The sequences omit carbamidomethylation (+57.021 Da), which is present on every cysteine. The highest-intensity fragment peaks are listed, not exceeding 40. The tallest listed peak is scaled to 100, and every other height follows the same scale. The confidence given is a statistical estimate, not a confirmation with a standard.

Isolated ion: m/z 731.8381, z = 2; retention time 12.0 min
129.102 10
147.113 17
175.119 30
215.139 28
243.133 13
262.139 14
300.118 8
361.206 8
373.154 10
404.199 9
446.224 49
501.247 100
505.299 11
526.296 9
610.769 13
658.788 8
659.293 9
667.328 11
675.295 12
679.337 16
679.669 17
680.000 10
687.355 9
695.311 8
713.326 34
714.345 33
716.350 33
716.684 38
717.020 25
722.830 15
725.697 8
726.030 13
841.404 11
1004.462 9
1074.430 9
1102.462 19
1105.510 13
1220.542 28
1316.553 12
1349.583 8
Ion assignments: [(147.113, "y_1 +K"), (262.139, "y_2 +D"), (361.206, "y_3 +V"), (841.404, "y_7"), (1004.462, "y_8 +Y"), (1105.510, "y_9 +T"), (1220.542, "y_10 +D"), (610.769, "y_10 2+"), (1349.583, "y_11 +E"), (675.295, "y_11 2+"), (243.133, "b_2 +LE"), (1102.462, "b_9"), (1316.553, "b_11 +VD"), (658.788, "b_11 2+"), (129.102, "y_1-H2O"), (215.139, "a_2"), (722.830, "p-H2O 2+"), (659.293, "b_11 2+ 13C")]
First choice: LEDTYTNKDVDK with a sodium ion in place of a proton (+21.982 Da) (unlocalised) [0.90]
Observed mass: 1461.662 Da

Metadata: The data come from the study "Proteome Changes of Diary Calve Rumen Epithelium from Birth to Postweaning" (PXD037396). The sample was obtained from Bos taurus. Rumen epithelium ground in liquid nitrogen, lysed in urea buffer, reduced, alkylated, acetone precipitated, trypsin digested and C18 desalted. Label-free nanoLC-MS/MS on a C18 column with a Q Exactive HF, data-dependent top-40 HCD. Experimental condition: strain: Holstein; material: rumen epithelium. The proteins had been digested by trypsin. The instrument in this experiment was Q Exactive HF; ions were fragmented by HCD.